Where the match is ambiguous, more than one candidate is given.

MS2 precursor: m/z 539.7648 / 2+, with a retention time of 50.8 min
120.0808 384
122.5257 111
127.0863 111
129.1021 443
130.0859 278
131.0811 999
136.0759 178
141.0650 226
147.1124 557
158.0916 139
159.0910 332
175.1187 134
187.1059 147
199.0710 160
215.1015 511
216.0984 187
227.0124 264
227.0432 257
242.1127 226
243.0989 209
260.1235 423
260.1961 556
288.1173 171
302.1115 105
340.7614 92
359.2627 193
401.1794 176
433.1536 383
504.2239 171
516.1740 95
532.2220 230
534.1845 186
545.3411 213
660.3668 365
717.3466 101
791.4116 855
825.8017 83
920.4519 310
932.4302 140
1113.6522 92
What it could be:
1) (cam)-TEMDWVLK [85%]
PTMs: carbamidomethylation on the N-terminus
Matched intensity: 65%
Backbone bonds with an ion: 7 of 7
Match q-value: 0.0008
Organism: Homo sapiens
Stretches of unproven order: none
Peak identities: 131.0811: a1 | 791.4116: y6 | 147.1124: y1 | 260.1961: y2 | 129.1021: y1-H2O | 260.1235: a2 | 433.1536: int. MDW | 660.3668: y5 | 159.0910: imm. W | 920.4519: y7 | 130.0859: y1-NH3 | 532.2220: int. MDWV | 545.3411: y4 | 359.2627: y3 | 534.1845: b4 | 401.1794: int. DWV | 288.1173: b2 | 932.4302: b7 | 302.1115: int. DW | 516.1740: b4-H2O

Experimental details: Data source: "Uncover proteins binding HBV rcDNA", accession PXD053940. The biological material was derived from Homo sapiens. Recorded for this sample: strain: HepG2-NTCP-K7; material: cell extract; time: 5 min; extract: streptavidin bead pull-down, urea elution. Proteolytic enzyme: trypsin. For these measurements the instrument was Orbitrap Exploris 480 and fragmentation was done by HCD.